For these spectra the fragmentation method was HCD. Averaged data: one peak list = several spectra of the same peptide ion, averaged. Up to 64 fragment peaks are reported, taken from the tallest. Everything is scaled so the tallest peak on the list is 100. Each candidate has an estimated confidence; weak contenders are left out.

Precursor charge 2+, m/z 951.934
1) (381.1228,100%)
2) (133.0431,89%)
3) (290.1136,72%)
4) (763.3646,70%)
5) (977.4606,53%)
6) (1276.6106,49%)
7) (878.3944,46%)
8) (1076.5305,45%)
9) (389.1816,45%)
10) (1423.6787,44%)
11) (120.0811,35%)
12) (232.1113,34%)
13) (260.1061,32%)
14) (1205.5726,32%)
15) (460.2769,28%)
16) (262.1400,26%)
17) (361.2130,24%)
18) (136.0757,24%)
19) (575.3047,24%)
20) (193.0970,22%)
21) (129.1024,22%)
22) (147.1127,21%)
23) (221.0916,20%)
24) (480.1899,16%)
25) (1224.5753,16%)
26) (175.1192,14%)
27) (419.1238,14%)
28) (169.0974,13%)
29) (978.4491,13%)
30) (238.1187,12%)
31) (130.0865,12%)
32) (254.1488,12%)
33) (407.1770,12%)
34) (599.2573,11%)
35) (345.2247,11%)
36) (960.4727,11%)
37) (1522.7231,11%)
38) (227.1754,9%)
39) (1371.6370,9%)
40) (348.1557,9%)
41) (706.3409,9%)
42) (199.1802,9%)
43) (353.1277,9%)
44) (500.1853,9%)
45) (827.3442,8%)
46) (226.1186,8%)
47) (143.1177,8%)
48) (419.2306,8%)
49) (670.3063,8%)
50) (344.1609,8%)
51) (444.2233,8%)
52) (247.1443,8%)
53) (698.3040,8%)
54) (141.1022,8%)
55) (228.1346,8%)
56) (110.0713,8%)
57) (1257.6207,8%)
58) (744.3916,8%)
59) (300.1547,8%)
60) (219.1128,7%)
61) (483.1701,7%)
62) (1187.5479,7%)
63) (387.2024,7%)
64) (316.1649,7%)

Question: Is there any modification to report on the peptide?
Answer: The answer is yes: carbamidomethylation on C3.

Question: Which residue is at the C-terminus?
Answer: K, lysine.

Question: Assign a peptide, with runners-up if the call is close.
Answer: GYC[Carbamidomethyl]VFAEVVDGMDVVDK
Match confidence: 99%
Other possibilities: none in contention

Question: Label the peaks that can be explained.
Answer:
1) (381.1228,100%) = b3+
2) (133.0431,89%) = immonium C(cam)
3) (290.1136,72%) = unknown
4) (763.3646,70%) = y7+
5) (977.4606,53%) = y9+
6) (1276.6106,49%) = y12+
7) (878.3944,46%) = y8+
8) (1076.5305,45%) = y10+
9) (389.1816,45%) = unknown
10) (1423.6787,44%) = y13+
11) (120.0811,35%) = immonium F
12) (232.1113,34%) = int(C[Carbamidomethyl]V-CO)
13) (260.1061,32%) = int(C[Carbamidomethyl]V)
14) (1205.5726,32%) = y11+
15) (460.2769,28%) = y4+
16) (262.1400,26%) = y2+
17) (361.2130,24%) = unknown
18) (136.0757,24%) = immonium Y
19) (575.3047,24%) = y5+
20) (193.0970,22%) = a2+
21) (129.1024,22%) = y1-H2O+
22) (147.1127,21%) = y1+
23) (221.0916,20%) = b2+
24) (480.1899,16%) = b4+
25) (1224.5753,16%) = unknown
26) (175.1192,14%) = unknown
27) (419.1238,14%) = int(DGMD)
28) (169.0974,13%) = unknown
29) (978.4491,13%) = y9+ isotope
30) (238.1187,12%) = unknown
31) (130.0865,12%) = y1-NH3+
32) (254.1488,12%) = unknown
33) (407.1770,12%) = int(C[Carbamidomethyl]VF)
34) (599.2573,11%) = unknown
35) (345.2247,11%) = unknown
36) (960.4727,11%) = unknown
37) (1522.7231,11%) = unknown
38) (227.1754,9%) = unknown
39) (1371.6370,9%) = unknown
40) (348.1557,9%) = int(FAE)
41) (706.3409,9%) = y6+
42) (199.1802,9%) = unknown
43) (353.1277,9%) = a3+
44) (500.1853,9%) = unknown
45) (827.3442,8%) = b7+
46) (226.1186,8%) = unknown
47) (143.1177,8%) = unknown
48) (419.2306,8%) = unknown
49) (670.3063,8%) = a6+
50) (344.1609,8%) = unknown
51) (444.2233,8%) = unknown
52) (247.1443,8%) = int(VF)
53) (698.3040,8%) = b6+
54) (141.1022,8%) = unknown
55) (228.1346,8%) = unknown
56) (110.0713,8%) = unknown
57) (1257.6207,8%) = unknown
58) (744.3916,8%) = unknown
59) (300.1547,8%) = int(AEV)
60) (219.1128,7%) = int(FA)
61) (483.1701,7%) = unknown
62) (1187.5479,7%) = unknown
63) (387.2024,7%) = unknown
64) (316.1649,7%) = unknown

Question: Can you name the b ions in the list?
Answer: b2, b3, b4, b6 and b7.

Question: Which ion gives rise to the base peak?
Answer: It is b3+ at m/z 381.1228: the first 3 residues (GYC), charge 1+.

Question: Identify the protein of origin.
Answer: Peptidyl-prolyl cis-trans isomerase B (ppiB, P23869), residues 119 to 135.